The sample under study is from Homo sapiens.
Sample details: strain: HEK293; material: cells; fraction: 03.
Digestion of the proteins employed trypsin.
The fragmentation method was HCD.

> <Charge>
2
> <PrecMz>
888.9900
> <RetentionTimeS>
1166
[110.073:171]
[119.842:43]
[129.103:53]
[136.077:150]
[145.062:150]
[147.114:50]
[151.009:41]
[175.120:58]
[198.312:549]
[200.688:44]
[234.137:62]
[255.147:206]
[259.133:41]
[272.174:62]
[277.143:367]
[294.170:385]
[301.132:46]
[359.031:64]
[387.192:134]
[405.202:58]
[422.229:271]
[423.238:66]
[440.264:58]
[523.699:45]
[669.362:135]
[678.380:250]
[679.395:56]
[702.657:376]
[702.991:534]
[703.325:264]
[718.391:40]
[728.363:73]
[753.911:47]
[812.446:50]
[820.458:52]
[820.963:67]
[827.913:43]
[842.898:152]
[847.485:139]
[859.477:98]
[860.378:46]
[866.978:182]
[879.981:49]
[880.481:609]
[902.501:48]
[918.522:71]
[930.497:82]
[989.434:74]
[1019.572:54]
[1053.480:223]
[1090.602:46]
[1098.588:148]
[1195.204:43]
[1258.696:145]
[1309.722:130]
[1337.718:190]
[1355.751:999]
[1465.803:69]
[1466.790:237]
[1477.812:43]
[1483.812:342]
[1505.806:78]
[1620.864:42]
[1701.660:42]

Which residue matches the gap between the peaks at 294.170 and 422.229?
Difference 128.059, in line with glutamine (Q) (residue mass 128.059).

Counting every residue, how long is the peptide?
The peptide is 18 residues long.

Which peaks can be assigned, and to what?
- y1 +R, 175.120
- y2 +P, 272.174
- y4 +PA, 440.264
- y7 +PAA, 679.395
- y9 +PA, 847.485
- y10 +A, 918.522
- y11 +T, 1019.572
- y12 +A, 1090.602
- y14 +PA, 1258.696
- y15 +P, 1355.751
- y15++, 678.380
- y16 +Q, 1483.812
- y17++ +R, 820.458
- b2 +HR, 294.170
- b3 +Q, 422.229
- b9, 930.497
- b11 +PA, 1098.588
- b14 +PAA, 1337.718
- b14++, 669.362
- b16 +PA, 1505.806
- y2-NH3, 255.147
- y4-NH3, 423.238
- y16-H2O, 1465.803
- y16-NH3, 1466.790
- b2-NH3, 277.143
- b3-NH3, 405.202
- a9, 902.501
- a14, 1309.722
- a16, 1477.812
- prec-H2O++, 879.981
- prec-NH3++, 880.481
- immonium H, 110.073
- y17++ iso1, 820.963

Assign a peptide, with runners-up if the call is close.
HRQPPAATAPAPAAPAPR (confidence 0.99)